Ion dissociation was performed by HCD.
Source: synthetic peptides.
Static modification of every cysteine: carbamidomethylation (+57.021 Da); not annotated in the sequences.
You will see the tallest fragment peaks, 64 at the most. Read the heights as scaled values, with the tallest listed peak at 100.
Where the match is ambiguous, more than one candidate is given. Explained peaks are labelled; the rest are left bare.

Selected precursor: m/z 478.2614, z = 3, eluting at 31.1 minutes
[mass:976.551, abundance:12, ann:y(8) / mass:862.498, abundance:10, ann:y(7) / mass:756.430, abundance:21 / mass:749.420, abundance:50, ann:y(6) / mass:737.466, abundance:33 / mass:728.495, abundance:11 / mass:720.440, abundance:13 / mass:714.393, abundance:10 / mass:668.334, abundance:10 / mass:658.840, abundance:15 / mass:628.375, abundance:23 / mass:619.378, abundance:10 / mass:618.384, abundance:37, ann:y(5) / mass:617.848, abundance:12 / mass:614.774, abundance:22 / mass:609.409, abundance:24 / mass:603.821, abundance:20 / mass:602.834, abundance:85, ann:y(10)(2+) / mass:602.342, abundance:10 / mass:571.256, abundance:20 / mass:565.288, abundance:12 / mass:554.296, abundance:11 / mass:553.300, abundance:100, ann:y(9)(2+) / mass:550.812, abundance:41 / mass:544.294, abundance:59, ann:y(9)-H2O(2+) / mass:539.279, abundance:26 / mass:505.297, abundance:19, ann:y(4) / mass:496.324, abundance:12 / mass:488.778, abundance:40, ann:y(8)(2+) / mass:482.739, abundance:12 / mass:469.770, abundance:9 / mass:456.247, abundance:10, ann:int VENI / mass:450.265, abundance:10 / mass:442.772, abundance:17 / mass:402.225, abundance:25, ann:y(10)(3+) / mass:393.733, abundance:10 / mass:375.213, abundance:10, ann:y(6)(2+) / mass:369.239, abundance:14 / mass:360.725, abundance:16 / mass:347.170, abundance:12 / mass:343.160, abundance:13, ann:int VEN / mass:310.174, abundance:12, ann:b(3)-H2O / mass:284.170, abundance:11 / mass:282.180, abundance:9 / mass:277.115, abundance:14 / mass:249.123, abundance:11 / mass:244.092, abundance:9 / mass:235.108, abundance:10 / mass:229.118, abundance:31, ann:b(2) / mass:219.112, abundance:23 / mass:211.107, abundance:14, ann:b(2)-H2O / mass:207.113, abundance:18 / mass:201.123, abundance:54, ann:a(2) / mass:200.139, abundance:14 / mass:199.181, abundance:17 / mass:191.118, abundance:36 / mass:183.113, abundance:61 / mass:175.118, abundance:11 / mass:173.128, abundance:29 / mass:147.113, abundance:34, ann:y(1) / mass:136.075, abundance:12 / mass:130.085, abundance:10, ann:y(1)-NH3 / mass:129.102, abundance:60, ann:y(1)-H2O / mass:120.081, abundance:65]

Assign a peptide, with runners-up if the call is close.
EVVENIMLTKEK
Posterior probability: 99%